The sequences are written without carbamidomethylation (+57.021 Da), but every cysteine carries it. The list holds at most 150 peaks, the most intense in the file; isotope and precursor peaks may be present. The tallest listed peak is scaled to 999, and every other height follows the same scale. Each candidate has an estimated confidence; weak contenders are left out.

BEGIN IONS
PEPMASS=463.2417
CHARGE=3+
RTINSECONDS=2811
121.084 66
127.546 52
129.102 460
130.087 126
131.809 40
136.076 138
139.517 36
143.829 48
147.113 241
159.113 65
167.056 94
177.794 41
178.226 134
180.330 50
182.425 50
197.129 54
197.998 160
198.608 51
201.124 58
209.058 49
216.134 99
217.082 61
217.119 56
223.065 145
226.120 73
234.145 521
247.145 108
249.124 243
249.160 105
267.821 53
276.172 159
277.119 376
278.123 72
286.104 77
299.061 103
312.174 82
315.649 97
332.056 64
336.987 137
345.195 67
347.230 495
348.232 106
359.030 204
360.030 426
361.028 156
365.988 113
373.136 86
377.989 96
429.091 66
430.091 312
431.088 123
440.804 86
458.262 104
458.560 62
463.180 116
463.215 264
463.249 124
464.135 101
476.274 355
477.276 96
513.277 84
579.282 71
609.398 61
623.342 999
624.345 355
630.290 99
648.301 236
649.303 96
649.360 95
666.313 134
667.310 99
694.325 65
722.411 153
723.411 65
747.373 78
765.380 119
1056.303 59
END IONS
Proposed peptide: FKSESSVFELSK (very strong)
Mods: none
Theoretical neutral mass: 1386.7031 Da
Precursor error: +0.1 ppm
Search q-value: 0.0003
Observed mass: 1386.703 Da
Assigned peaks:
* 147.113 = y1
* 234.145 = y2
* 347.230 = y3
* 476.274 = y4
* 623.342 = y5
* 312.174 = y5(2+)
* 722.411 = y6
* 276.172 = b2
* 579.282 = b5
* 666.313 = b6
* 765.380 = b7
* 129.102 = y1-18
* 130.087 = y1-17
* 216.134 = y2-18
* 217.119 = y2-17
* 458.262 = y4-18
* 345.195 = b3-18
* 648.301 = b6-18
* 747.373 = b7-18
* 201.124 = internal-LS
* 217.082 = internal-SE
* 247.145 = internal-VF
* 249.124 = internal-FE-28
* 277.119 = internal-FE
* 278.123 = internal-FE isotope
* 348.232 = y3 isotope
* 477.276 = y4 isotope
* 624.345 = y5 isotope
* 649.303 = b6-18 isotope
* 667.310 = b6 isotope
* 723.411 = y6 isotope

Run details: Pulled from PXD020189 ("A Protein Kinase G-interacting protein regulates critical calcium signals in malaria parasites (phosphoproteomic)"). The sample material stems from Plasmodium berghei ANKA. Sample details: strain: ANKA. The proteins were cleaved with trypsin. The measurements were made on Orbitrap Fusion Lumos.